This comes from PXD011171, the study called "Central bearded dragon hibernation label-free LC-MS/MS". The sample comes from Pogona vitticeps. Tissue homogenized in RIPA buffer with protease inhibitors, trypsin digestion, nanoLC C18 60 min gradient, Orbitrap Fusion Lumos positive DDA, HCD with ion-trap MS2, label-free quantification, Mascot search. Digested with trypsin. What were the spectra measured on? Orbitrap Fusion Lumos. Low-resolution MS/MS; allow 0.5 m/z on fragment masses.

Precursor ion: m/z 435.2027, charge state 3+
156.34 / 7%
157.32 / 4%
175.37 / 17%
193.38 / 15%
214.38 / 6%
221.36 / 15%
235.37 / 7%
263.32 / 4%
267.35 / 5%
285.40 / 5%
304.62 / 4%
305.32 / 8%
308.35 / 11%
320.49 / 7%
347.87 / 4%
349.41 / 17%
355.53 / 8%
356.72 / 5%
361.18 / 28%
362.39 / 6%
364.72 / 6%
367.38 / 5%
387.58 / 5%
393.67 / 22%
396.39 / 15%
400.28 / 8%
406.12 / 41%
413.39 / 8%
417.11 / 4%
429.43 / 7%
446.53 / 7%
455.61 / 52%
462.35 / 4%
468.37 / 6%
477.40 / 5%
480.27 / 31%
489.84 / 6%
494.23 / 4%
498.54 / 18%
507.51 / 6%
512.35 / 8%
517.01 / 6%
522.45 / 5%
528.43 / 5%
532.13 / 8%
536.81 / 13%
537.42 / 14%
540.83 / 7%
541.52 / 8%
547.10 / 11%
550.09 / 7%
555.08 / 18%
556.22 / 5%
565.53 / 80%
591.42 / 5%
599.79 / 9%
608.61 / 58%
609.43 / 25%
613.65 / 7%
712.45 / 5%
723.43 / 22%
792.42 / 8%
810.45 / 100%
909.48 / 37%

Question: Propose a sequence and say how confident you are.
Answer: SSGYVSDKMSSR (0.99)

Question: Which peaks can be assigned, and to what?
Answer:
349.41 → y3
406.12 → y7^2
455.61 → y8^2
462.35 → y4-H2O
480.27 → y4
494.23 → b5
536.81 → y9^2
565.53 → y10^2 or b11^2
591.42 → y5-NH3
608.61 → y5
609.43 → y5 13C
723.43 → y6
810.45 → y7
909.48 → y8

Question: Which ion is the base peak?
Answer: The annotation at m/z 810.45 is y7, which stands for the last 7 residues (SDKMSSR), charge 1+.